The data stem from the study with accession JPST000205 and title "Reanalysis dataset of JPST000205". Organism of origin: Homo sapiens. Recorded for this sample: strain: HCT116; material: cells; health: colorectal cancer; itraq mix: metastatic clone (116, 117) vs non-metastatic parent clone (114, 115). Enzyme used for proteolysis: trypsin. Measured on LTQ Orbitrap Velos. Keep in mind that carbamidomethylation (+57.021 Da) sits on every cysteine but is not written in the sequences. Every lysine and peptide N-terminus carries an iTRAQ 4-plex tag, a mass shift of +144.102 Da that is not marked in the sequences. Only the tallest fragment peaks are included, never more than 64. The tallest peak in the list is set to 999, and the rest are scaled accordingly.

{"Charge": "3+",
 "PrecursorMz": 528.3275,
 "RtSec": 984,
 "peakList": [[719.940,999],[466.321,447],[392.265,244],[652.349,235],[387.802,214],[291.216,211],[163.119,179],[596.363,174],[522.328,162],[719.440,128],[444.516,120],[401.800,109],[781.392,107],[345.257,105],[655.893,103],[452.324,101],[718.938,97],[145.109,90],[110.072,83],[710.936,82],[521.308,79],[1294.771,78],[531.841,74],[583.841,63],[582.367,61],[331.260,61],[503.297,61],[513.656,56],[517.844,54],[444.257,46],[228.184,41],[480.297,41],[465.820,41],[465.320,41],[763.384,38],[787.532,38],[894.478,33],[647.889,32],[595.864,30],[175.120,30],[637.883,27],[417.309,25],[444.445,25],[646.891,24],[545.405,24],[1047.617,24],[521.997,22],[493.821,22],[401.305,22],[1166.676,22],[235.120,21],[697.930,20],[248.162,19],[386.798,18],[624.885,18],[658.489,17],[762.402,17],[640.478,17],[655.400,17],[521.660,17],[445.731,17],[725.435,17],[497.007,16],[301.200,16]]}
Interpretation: KKIEMETK
Reliability: 99%
Next best: none
Calculated monoisotopic mass: 1581.9611 Da | Explained intensity: 43% | Neutral mass: 1581.961 Da | Stretches of unproven order: none
Labelled peaks: 145.109 -> cleaved tag; 291.216 -> y1; 345.257 -> b2++; 392.265 -> y2; 401.800 -> b3++; 417.309 -> b1; 466.321 -> b4++; 503.297 -> y3-H2O; 521.308 -> y3; 522.328 -> precursor-H2O+++; 531.841 -> b5++; 583.841 -> y7++; 596.363 -> b6++; 637.883 -> b7-H2O++; 646.891 -> b7++; 652.349 -> y4; 763.384 -> y5-H2O; 781.392 -> y5; 894.478 -> y6; 1166.676 -> y7